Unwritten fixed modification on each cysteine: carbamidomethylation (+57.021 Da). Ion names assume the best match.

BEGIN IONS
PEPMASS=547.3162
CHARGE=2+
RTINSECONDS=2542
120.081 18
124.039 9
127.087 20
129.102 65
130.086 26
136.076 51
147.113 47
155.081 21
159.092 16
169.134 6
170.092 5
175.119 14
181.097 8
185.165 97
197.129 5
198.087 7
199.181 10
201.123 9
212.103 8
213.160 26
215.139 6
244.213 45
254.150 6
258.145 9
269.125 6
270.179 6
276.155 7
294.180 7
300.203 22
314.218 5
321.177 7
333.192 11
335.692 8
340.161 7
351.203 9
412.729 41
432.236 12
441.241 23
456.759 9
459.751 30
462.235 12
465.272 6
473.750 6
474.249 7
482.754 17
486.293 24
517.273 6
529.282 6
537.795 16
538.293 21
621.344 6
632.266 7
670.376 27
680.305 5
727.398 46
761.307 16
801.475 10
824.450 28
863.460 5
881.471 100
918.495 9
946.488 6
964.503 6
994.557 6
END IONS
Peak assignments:
m/z 147.113: y1 +K
m/z 276.155: y2 +E
m/z 486.293: y4 +PI
m/z 670.376: y6 +PS
m/z 335.692: y6++
m/z 727.398: y7 +G
m/z 824.450: y8 +P
m/z 412.729: y8++
m/z 881.471: y9 +G
m/z 441.241: y9++
m/z 994.557: y10 +I
m/z 213.160: b2 +VI
m/z 270.179: b3 +G
m/z 129.102: y1-H2O
m/z 130.086: y1-NH3
m/z 258.145: y2-H2O
m/z 863.460: y9-H2O
m/z 432.236: y9-H2O++
m/z 185.165: a2
m/z 127.087: int(GP-CO)
m/z 155.081: int(GP)
m/z 212.103: int(GPG)
Shortlist:
#1 VIGPGPSPIEK (confidence 0.99)
Chemical formula: C50H84N12O15
Bond coverage: 8 of 10
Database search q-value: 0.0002
Species: Entamoeba histolytica

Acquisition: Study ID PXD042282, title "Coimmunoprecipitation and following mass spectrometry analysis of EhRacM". The sample comes from Entamoeba histolytica HM-1:IMSS. Sample details: strain: HM-1:IMSS; material: trophozoites; genotype: empty vector (pEhEx-HA mock); treatment: DSP crosslinking; medium: BIS medium; extract: anti-HA co-immunoprecipitation eluate. Peptides were generated by digestion with trypsin. Acquired on Orbitrap Fusion Lumos.